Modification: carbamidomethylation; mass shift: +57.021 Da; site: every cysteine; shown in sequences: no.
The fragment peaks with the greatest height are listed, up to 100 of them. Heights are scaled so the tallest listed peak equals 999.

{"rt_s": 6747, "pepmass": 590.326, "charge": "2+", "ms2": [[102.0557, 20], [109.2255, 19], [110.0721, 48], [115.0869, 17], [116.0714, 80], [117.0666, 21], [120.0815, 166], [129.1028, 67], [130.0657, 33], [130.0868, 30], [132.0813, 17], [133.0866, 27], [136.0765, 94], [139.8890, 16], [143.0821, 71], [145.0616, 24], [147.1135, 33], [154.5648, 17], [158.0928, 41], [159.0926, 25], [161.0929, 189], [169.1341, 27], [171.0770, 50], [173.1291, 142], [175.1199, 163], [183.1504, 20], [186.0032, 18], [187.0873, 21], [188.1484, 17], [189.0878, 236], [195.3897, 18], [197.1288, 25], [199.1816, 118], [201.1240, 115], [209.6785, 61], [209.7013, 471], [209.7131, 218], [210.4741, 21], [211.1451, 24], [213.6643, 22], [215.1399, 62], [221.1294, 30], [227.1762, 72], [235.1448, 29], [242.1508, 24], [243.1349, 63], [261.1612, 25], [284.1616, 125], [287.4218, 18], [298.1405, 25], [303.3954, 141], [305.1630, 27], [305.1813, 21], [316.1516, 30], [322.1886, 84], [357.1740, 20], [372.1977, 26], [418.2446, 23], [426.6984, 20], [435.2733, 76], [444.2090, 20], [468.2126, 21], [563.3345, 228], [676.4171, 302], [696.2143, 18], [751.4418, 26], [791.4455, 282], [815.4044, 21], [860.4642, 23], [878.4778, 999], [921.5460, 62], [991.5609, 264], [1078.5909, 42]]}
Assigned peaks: 120.08 = imm. F, 158.09 = y1-NH3, 161.09 = a2, 171.08 = b2-H2O, 173.13 = SI-CO internal, 175.12 = y1, 189.09 = b2, 201.12 = SI internal, 242.15 = IQ internal, 261.16 = IF internal, 284.16 = b3-H2O, 298.14 = ISD-H2O internal, 305.16 = y2-NH3, 316.15 = ISD internal, 322.19 = y2, 418.24 = y3-NH3, 435.27 = y3, 444.21 = SDIQ internal, 563.33 = y4, 676.42 = y5, 791.45 = y6, 860.46 = y7-H2O, 878.48 = y7, 991.56 = y8, 1078.59 = y9
Sequence: TSISDIQIFR, confident, 99%
Calculated monoisotopic mass: 1178.6295 Da
Matched intensity: 61%
From protein: Elongation factor Tu, mitochondrial (mEFTu2, Q7K3V6)
Location: 300-309
Species: Drosophila melanogaster
Residues the ladder does not order: none

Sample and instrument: The biological material was derived from Drosophila melanogaster. Cleaved with trypsin. Precursors were fragmented using HCD.